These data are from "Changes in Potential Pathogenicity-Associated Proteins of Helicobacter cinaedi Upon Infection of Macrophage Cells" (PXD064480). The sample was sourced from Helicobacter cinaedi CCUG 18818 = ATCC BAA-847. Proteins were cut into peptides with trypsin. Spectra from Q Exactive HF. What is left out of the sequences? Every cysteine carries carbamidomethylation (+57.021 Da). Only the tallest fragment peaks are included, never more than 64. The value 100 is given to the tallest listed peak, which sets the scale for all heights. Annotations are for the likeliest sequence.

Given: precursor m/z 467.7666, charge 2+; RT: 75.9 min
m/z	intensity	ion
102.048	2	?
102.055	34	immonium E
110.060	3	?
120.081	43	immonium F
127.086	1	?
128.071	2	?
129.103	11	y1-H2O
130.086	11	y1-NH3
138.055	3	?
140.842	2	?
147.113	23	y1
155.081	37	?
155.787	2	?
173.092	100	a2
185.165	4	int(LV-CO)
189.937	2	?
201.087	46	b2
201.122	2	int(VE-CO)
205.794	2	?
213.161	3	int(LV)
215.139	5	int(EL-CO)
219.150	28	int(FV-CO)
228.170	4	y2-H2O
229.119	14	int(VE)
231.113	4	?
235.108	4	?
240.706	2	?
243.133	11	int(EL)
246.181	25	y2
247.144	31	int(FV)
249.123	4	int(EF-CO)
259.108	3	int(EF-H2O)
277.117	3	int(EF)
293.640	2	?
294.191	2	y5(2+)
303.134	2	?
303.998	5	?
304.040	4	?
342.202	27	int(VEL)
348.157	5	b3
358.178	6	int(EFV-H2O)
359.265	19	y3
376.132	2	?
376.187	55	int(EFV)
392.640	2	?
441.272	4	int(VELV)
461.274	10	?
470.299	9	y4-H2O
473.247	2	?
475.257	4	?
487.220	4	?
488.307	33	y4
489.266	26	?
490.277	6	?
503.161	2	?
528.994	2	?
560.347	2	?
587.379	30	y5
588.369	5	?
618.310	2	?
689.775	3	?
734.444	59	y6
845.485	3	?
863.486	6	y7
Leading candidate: AEFVELVK (0.99)
Formula: C44H71N9O13 | Mass error: +1.6 ppm | Bonds covered: 7 of 7 | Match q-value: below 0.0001 | Protein: DNA-binding protein HU (hup, A0AAI8QHU3) | Protein's organism: Helicobacter cinaedi | Precursor neutral mass: 933.519 Da | Order not shown by the fragments: none